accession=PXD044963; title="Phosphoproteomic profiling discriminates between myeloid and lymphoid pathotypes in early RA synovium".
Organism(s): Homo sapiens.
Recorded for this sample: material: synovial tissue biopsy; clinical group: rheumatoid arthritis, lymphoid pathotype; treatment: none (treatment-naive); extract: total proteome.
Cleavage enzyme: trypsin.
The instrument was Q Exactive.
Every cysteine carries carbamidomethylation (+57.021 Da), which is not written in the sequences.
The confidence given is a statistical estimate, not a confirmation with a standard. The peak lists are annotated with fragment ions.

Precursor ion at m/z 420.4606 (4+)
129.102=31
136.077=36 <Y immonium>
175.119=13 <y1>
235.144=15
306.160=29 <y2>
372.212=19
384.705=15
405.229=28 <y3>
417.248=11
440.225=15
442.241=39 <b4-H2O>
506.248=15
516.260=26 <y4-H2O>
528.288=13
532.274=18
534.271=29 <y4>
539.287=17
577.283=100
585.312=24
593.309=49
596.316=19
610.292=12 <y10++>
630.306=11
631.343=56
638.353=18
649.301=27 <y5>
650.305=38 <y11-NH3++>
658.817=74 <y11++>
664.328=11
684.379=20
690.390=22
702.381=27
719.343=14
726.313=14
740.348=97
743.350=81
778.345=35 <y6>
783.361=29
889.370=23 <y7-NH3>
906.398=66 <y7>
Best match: YAKPANKQEDEVMR
P(correct): 99%
Modifications: none
Elemental formula: C71H115N21O24S
Calculated monoisotopic mass: 1677.8145 Da
Matched intensity: 38%
Backbone bonds with an ion: 9 of 13
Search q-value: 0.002
Protein: Actin-related protein 2/3 complex subunit 3 (ARPC3, O15145)
Location: 117-130
Organism: Homo sapiens
Neutral mass: 1677.813 Da
Specificity: one end was not made by the enzyme
Order not fixed by the main ion series: Y1-K3, A5-K7